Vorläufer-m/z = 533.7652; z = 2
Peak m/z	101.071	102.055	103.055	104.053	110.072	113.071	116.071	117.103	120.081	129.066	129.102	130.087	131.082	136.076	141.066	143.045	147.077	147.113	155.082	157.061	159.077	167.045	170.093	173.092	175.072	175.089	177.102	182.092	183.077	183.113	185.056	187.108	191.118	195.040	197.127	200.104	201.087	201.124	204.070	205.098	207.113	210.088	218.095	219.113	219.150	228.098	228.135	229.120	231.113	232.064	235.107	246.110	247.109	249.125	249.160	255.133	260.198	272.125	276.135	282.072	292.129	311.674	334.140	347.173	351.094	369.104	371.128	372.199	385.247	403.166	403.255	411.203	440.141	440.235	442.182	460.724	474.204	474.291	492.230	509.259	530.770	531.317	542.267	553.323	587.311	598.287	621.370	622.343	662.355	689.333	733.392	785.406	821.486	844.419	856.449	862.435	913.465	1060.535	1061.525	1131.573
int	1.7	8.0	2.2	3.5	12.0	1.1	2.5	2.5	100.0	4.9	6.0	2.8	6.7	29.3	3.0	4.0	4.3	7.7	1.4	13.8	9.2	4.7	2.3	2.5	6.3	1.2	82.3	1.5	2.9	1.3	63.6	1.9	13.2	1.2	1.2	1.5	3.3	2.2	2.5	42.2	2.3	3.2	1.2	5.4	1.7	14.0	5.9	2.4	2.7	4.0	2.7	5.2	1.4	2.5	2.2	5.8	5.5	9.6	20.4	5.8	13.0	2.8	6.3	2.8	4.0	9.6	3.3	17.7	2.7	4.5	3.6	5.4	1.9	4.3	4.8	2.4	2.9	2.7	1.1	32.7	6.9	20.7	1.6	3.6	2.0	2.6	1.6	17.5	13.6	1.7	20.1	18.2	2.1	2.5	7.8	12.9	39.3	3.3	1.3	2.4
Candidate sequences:
1) GFEAMGAE[Methyl]IK (0.90)
Modified residues: methylation on E8 | Precursor error: -0.6 ppm | Intensity explained: 41% | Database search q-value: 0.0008 | Organism: Bacillus subtilis | Stretches of unproven order: G1-F2
Peak labels:
120.081  imm(F)
177.102  a2
205.098  b2
531.317  y5
733.392  y7
662.355  y6
862.435  y8
272.125  internal-GAE[Methyl]
102.055  imm(E)
147.113  y1
334.140  b3
129.102  y1-18
260.198  y2
403.166  internal-MGAE[Methyl]
403.255  y3
104.053  imm(M)
130.087  y1-17
474.291  y4
385.247  y3-18
844.419  y8-18

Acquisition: The biological material was derived from Bacillus subtilis subsp. subtilis str. 168. The sample: strain: 168. Digestion enzyme: trypsin. Instrument | Q Exactive.